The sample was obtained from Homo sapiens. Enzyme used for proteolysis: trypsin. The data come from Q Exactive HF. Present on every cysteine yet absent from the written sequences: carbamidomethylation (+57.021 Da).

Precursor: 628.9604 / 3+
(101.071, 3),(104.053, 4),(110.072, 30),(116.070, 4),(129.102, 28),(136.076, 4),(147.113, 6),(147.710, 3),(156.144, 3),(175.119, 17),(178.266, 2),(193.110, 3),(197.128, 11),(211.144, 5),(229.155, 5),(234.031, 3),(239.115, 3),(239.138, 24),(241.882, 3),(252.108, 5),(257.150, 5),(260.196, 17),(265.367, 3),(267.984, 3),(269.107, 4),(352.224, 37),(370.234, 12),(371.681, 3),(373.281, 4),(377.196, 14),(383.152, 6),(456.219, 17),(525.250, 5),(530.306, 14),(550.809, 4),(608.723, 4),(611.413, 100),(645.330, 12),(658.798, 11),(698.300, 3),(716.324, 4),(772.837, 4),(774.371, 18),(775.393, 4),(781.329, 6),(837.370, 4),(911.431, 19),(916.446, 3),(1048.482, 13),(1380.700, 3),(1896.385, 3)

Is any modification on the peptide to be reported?
Yes, the following: cyclisation to pyroglutamate on the N-terminus.

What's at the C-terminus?
R, that is, arginine.

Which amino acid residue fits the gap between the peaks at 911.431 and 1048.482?
The separation is 137.051, consistent with histidine (H) at residue mass 137.059.

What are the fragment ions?
y1+ +R = 175.119 | y4+ +QQV = 530.306 | y5+ +D = 645.330 | y6+ +E = 774.371 | y7+ +H = 911.431 | y7++ = 456.219 | y8+ +H = 1048.482 | y10++ +HM = 658.798 | b7+ = 837.370 | y3-NH3++ = 193.110 | a2+ = 197.128 | immonium Q = 101.071 | immonium M = 104.053 | immonium H = 110.072

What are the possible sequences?
[Gln->pyro-Glu]-QLVMNHMHHEDQQVR 0.99

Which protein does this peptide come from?
V-type proton ATPase subunit H (ATP6V1H, Q9UI12), residues 435 to 449.